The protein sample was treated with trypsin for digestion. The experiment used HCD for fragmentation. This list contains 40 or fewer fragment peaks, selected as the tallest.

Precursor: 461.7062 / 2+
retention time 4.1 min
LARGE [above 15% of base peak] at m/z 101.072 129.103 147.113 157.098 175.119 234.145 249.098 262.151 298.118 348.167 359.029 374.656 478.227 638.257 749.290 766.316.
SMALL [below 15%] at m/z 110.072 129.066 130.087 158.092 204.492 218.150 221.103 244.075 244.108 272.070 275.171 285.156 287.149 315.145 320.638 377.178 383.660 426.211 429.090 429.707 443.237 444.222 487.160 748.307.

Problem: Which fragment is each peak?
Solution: y1 at 175.119 | y2 at 262.151 | y3 at 377.178 | y4 at 478.227 | y5 at 638.257 | y6 at 766.316 | y6++ at 383.660 | b2 at 157.098 | b3 at 285.156 | y1-NH3 at 158.092 | y6-NH3 at 749.290 | y6-H2O++ at 374.656 | a2 at 129.103 | imm Q at 101.072

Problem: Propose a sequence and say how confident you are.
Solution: GVQC(cam)TDSR
Conf.: confident

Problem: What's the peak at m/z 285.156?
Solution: What appears at m/z 285.156 is b3, namely the first 3 residues (GVQ), charge 1+.